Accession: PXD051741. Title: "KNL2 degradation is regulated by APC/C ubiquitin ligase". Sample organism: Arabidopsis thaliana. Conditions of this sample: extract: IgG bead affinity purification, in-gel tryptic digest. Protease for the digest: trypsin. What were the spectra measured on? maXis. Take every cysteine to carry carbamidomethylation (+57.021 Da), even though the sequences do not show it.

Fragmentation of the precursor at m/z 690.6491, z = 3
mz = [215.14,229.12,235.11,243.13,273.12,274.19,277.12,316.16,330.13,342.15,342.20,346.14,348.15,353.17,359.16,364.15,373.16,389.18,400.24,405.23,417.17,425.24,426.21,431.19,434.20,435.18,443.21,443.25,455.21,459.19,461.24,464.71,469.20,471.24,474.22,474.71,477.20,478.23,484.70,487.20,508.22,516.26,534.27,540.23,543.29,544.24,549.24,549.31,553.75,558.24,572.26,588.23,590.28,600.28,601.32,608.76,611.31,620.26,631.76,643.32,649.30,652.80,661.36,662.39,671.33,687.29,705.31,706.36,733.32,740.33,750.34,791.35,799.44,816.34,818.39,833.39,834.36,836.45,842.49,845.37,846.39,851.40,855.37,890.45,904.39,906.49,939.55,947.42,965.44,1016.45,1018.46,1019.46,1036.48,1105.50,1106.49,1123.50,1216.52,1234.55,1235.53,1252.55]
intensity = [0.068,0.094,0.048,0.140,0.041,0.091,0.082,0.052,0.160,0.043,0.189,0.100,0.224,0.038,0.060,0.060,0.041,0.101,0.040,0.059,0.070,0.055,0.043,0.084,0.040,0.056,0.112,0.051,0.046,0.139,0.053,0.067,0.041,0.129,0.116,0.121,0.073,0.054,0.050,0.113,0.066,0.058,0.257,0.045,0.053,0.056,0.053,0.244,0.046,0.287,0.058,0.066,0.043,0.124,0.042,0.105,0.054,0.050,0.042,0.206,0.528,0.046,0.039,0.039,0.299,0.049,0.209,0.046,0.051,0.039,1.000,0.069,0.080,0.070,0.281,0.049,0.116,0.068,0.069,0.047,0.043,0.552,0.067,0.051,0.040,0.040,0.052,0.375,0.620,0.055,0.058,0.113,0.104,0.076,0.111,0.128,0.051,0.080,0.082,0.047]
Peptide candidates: {"IDLEEAFESANTTDEMVR": "high"}
Formula: C86H136N22O35S
Precursor mass error: -0.2 ppm
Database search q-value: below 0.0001
Neutral mass: 2068.925 Da
Order taken from the database: I1-D2, V17-R18
Ions assigned:
215.14,int(LE-CO)
229.12,b2
243.13,int(LE)
274.19,y2
277.12,int(FE)
342.20,b3
348.15,int(EAF)
405.23,y3
435.18,int(AFES)
443.21,int(LEEA)
443.25,a4
471.24,b4
474.22,y8-H2O++
474.71,y8-NH3++
477.20,int(EEAF)
487.20,int(DLEE)
516.26,y4-H2O
534.27,y4
553.75,y10-NH3++
600.28,b5
649.30,y5
671.33,b6
733.32,y6-NH3
750.34,y6
791.35,y14-H2O++
818.39,b7
833.39,y7-H2O
834.36,y7-NH3
851.40,y7
947.42,b8
965.44,y8
1016.45,b9-H2O
1018.46,y9-H2O
1019.46,y9-NH3
1036.48,y9
1105.50,b10
1106.49,y10-NH3
1123.50,y10
1234.55,y11-H2O
1235.53,y11-NH3
1252.55,y11